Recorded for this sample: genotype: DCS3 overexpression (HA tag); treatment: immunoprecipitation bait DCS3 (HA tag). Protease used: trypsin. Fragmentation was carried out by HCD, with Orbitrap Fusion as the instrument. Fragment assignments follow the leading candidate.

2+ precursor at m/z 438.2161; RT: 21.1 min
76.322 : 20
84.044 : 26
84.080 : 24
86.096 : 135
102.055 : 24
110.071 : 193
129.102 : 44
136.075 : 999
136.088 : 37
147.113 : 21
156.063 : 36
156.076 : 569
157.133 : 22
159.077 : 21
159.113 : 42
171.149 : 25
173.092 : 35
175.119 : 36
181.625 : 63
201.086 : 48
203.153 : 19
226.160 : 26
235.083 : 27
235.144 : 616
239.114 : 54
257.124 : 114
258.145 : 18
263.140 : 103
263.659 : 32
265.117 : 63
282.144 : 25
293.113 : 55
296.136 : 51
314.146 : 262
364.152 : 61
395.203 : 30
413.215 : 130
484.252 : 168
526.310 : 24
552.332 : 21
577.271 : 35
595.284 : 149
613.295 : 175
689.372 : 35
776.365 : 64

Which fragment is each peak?
84.044 → imm(E-18)
102.055 → imm(E)
110.071 → imm(H)
136.075 → imm(Y)
156.076 → y1
159.077 → internal-GT
173.092 → internal-EA-28
201.086 → internal-EA
235.144 → a2
239.114 → y2-18
257.124 → y2
258.145 → internal-VGT
263.140 → b2
265.117 → internal-YE-28
293.113 → internal-YE
296.136 → y3-18
314.146 → y3
364.152 → internal-YEA
395.203 → y4-18
413.215 → y4
484.252 → y5
595.284 → y6-18
613.295 → y6
776.365 → y7

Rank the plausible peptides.
VYEAVGTH
Estimated probability: 0.99

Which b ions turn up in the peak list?
b2.